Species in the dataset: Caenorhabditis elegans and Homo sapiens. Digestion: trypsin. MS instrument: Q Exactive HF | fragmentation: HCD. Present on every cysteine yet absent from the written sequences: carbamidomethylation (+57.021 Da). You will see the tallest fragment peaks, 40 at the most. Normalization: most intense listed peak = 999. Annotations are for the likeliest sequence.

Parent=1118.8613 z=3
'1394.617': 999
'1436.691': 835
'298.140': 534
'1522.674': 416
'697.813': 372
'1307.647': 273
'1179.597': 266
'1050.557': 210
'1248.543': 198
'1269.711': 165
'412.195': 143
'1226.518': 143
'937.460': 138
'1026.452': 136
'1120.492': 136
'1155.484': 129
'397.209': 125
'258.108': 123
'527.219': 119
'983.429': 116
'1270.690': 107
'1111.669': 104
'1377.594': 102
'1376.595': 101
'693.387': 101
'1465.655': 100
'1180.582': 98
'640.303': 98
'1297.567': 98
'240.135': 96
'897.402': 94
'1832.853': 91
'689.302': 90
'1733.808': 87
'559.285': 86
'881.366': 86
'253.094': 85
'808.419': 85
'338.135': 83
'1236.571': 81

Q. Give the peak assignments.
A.
412.195  y3
527.219  y4
640.303  y5
897.402  y7
1026.452  y8
1155.484  y9
1226.518  y10
1297.567  y11
1394.617  y12
697.813  y12++
1465.655  y13
1522.674  y14
693.387  b6
808.419  b7
937.460  b8
1050.557  b9
1179.597  b10
1307.647  b11
1436.691  b12
1733.808  b15
258.108  y2-NH3
1376.595  y12-H2O
1377.594  y12-NH3
689.302  y12-NH3++
240.135  internal-APA
253.094  internal-HD
298.140  internal-PEA
397.209  internal-PEAV

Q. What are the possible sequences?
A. TVEIIHDELEQEPEAVGAPAAEEEQLDHQQ
Match confidence: 99%